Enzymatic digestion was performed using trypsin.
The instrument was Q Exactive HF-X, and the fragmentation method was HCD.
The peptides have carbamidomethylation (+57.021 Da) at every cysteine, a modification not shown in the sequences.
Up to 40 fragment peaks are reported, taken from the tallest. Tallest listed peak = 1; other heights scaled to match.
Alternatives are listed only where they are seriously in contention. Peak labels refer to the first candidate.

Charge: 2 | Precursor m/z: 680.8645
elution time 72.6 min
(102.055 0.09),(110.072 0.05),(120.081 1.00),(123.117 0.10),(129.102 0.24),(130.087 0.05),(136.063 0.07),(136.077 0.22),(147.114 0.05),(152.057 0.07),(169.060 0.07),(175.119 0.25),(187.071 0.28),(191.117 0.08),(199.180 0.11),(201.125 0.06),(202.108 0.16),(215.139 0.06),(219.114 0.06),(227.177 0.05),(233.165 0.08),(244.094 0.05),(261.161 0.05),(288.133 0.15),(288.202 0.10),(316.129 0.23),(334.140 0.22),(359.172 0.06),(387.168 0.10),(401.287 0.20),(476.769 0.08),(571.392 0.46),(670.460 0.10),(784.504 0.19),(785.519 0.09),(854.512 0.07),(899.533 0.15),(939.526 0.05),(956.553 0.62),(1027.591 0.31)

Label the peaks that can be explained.
175.119 = y1, 288.202 = y2, 401.287 = y3, 571.392 = y5, 670.460 = y6, 784.504 = y7, 899.533 = y8, 956.553 = y9, 1027.591 = y10, 187.071 = b2, 334.140 = b3, 939.526 = y9-NH3, 169.060 = b2-H2O, 316.129 = b3-H2O, 387.168 = b4-H2O, 102.055 = a1, 191.117 = int FA-CO, 199.180 = int IL-CO, 219.114 = int FA, 227.177 = int IL, 244.094 = int AGD, 120.081 = F immonium

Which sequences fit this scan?
EGFAGDNVGILLR 0.99

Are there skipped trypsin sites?
No, none.

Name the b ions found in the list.
b2 and b3.

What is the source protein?
Elongation factor Tu, chloroplastic (tufA, D1J725), residues 278 to 290.

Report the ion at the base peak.
The identity of the m/z 120.081 peak is F immonium: the immonium ion of phenylalanine.